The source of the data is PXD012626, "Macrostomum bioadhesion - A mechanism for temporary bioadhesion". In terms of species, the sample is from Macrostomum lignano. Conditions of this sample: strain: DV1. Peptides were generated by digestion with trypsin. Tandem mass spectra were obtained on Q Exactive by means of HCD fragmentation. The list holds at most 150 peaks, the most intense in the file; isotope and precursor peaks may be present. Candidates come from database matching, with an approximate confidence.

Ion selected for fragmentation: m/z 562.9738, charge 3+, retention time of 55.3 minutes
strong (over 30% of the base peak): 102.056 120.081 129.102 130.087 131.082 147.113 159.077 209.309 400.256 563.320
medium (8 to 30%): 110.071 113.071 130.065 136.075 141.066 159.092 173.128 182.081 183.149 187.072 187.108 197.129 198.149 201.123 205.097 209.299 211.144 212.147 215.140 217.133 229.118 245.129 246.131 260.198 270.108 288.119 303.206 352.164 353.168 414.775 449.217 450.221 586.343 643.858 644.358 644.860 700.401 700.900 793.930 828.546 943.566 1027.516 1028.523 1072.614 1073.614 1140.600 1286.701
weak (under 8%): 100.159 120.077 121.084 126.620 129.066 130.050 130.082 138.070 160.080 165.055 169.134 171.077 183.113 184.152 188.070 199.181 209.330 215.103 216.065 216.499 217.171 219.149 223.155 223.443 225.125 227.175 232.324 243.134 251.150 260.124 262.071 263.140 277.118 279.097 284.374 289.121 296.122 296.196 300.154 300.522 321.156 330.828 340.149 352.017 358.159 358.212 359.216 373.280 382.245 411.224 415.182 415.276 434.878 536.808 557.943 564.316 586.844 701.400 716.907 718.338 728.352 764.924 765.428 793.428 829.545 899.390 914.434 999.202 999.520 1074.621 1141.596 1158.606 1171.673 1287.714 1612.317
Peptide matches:
#1 TGEIDVEDLRWLLK, probability 0.99
PTMs: none; Formula: C76H123N19O24; Theoretical neutral mass: 1685.8988 Da; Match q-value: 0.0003; Order taken from the database: L9-W11
Assigned peaks: 159.077 = b2, 131.082 = a2, 147.113 = y1, 130.087 = y1-NH3, 129.102 = y1-H2O, 102.056 = imm. E, 288.119 = b3, 643.858 = y10++, 260.198 = y2, 828.546 = y6, 159.092 = imm. W, 1072.614 = y8, 414.775 = y6++, 586.343 = y9++, 943.566 = y7, 141.066 = b2-H2O, 644.358 = y10++ isotope, 270.108 = b3-H2O, 644.860 = y10++ 2nd isotope, 700.401 = y11++, 1073.614 = y8 isotope, 1286.701 = y10, 700.900 = y11++ isotope, 793.930 = y13++ isotope, 829.545 = y6 isotope, 536.808 = y8++, 415.276 = y6++ isotope, 793.428 = y13++, 1287.714 = y10 isotope, 340.149 = int. EID-H2O, 765.428 = y12++ isotope, 415.182 = int. GEID, 1171.673 = y9, 701.400 = y11++ 2nd isotope, 260.124 = a3, 289.121 = b3 isotope, 586.844 = y9++ isotope, 358.159 = int. EID, 764.924 = y12++, 300.154 = int. GEI, 373.280 = y3, 1074.621 = y8 2nd isotope, 160.080 = b2 isotope